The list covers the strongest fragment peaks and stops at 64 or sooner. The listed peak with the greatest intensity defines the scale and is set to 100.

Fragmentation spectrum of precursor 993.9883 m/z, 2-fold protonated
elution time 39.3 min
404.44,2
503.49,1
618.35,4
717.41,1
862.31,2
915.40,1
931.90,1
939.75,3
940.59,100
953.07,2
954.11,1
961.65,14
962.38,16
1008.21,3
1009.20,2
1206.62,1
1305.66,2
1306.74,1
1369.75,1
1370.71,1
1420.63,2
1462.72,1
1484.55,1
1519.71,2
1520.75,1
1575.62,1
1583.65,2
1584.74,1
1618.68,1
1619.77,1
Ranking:
* [iTRAQ8plex]-VVDVM[Oxidation]DNSQQQTFR 90%
Formula: C76[13C]7H135N24[15N]O29S
Precursor error: -8.2 ppm
Intensity explained: 22%
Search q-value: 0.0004
Order not fixed by the main ion series: V2-D3, V4-R14
Marked peaks: 404.44: b1, 618.35: b3, 961.65: b6-H2O, 962.38: b6-NH3, 1583.65: y13, 1584.74: y13+i

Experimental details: Source species: Rattus rattus. Conditions of this sample: material: INS-1E insulinoma cells; strain: INS-1E. The proteins had been digested by trypsin. Recorded with CID fragmentation (instrument: LTQ Orbitrap Velos). Expect fragment mass errors of up to 0.5 m/z.